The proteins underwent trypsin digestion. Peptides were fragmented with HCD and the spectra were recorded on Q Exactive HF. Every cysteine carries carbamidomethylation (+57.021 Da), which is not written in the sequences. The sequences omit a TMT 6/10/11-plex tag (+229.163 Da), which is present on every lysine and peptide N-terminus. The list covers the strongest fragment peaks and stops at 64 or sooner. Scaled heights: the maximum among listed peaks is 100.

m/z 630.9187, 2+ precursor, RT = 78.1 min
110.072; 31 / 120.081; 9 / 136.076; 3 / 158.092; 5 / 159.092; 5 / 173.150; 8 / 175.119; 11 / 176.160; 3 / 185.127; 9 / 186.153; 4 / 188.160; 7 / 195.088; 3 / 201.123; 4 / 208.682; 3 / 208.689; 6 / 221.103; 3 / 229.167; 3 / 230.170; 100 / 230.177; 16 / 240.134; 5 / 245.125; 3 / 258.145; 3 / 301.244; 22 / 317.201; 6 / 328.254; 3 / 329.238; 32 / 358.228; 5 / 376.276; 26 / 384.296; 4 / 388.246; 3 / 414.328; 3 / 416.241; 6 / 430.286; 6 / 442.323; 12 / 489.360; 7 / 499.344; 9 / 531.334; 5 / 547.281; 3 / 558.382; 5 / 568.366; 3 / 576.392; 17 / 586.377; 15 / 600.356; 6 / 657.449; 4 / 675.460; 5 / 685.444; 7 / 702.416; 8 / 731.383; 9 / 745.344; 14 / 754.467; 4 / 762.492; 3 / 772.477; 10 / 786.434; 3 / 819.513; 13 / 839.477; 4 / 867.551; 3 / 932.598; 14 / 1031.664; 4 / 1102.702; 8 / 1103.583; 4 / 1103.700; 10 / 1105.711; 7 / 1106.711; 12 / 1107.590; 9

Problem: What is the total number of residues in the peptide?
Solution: 8 residues long.

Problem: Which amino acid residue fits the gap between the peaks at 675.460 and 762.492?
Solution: It works out to 87.032, which fits serine (S) (residue mass 87.032).

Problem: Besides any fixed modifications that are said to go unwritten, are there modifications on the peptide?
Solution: No, none.

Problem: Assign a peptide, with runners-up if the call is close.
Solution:
1. VLGSVSLK: 99%

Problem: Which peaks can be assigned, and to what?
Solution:
| m/z | ion |
|---|---|
| 230.17 | whole tag |
| 329.24 | b1 |
| 376.28 | y1 |
| 301.24 | a1 |
| 576.39 | y3 |
| 586.38 | b4 |
| 932.60 | y7 |
| 819.51 | y6 |
| 442.32 | b2 |
| 772.48 | b6 |
| 499.34 | b3 |
| 489.36 | y2 |
| 685.44 | b5 |
| 240.13 | LGS-H2O internal |
| 675.46 | y4 |
| 558.38 | y3-H2O |
| 657.45 | y4-H2O |
| 754.47 | b6-H2O |
| 867.55 | b7-H2O |
| 762.49 | y5 |
| 568.37 | b4-H2O |
| 414.33 | a2 |
| 258.15 | LGS internal |